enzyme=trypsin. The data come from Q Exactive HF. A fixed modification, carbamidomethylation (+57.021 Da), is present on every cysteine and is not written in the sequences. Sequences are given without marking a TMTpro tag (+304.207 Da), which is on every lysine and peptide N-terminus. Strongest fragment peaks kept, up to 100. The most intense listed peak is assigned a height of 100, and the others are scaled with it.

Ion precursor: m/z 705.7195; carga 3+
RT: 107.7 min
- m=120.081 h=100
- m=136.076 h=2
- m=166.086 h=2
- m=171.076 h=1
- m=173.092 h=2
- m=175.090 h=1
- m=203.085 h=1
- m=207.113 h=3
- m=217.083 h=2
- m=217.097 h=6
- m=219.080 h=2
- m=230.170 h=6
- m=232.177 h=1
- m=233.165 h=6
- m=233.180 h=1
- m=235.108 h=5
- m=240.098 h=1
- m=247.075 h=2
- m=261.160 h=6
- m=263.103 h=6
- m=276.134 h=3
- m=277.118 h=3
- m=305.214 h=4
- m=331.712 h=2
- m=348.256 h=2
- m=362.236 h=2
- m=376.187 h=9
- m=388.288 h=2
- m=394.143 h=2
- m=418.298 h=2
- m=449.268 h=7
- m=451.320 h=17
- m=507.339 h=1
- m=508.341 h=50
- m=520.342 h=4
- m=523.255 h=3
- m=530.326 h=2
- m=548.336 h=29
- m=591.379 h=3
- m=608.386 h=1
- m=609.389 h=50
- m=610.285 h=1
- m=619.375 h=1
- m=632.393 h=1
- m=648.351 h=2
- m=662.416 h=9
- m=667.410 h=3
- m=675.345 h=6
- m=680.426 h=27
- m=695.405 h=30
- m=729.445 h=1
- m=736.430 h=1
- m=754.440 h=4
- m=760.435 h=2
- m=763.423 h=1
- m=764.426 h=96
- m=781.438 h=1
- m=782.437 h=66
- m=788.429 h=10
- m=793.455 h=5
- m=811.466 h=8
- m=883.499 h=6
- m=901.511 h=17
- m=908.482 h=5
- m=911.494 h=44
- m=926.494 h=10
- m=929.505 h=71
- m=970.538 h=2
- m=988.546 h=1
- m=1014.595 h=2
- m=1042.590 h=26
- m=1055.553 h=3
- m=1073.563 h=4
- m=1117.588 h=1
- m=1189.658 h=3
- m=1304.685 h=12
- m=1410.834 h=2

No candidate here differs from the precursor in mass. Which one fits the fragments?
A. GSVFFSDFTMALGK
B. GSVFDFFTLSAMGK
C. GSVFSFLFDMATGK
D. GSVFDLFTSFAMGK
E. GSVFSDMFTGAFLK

Answer: C (GSVFSFLFDMATGK).

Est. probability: 0.99
Peaks accounted for:
120.081	F immonium
764.426	b5-H2O
929.505	b6
782.437	b5
609.389	y3
508.341	y2
911.494	b6-H2O
695.405	b4
548.336	b3
680.426	y4
1042.590	b7
451.320	y1
901.511	a6
1304.685	b9
926.494	y6
376.187	internal LFD
662.416	y4-H2O
811.466	y5
449.268	b2
263.103	internal FD
217.097	internal FS-H2O
233.165	internal FL-CO
261.160	internal FL
793.455	y5-H2O
908.482	y6-H2O
235.108	internal FS
305.214	whole tag
1073.563	y7
754.440	a5
520.342	a3
667.410	a4
523.255	internal FLFD
207.113	internal FS-CO
1189.658	b8
1055.553	y7-H2O
591.379	y3-H2O
331.712	y4-H2O++
173.092	internal AT
1014.595	a7
530.326	b3-H2O
219.080	internal DM-CO
362.236	b1
247.075	internal DM
394.143	internal FDM
203.085	internal MA
175.090	internal MA-CO